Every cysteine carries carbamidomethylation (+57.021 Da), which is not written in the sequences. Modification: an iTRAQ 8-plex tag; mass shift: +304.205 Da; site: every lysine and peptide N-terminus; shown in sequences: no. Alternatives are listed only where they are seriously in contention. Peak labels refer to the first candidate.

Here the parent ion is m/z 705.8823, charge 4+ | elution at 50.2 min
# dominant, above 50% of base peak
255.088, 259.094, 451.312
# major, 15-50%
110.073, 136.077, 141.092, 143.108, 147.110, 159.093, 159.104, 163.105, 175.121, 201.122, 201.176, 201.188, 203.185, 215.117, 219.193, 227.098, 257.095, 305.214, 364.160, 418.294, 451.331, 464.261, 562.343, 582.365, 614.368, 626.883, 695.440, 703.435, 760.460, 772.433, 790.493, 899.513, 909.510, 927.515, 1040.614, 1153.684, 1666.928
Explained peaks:
451.312 y1
110.073 H immonium
1040.614 b7
1153.684 b8
927.515 b6
582.365 y2
695.440 y3
1666.928 b13
464.261 b6++
418.294 b1
305.214 intact tag
909.510 b6-H2O
626.883 b9++
703.435 b4
Best match: LGEVSHIIVTSPEMAQEIMK
Confidence: 0.99
PTMs: only the fixed ones | Monoisotopic mass: 2819.5386 Da | Precursor mass error: -13.7 ppm | Explained intensity: 41% | Neutral mass: 2819.500 Da | Order taken from the database: G2-V4, S5-H6, T10-E13, M14-E17

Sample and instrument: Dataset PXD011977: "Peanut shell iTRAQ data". The sample was taken from Arachis hypogaea. Conditions of this sample: run type: fraction series; material: shell; extract: high-pH reversed-phase peptide fraction; itraq channels: mixed treatment conditions. The enzyme used for digestion was trypsin. Recorded on TripleTOF 5600.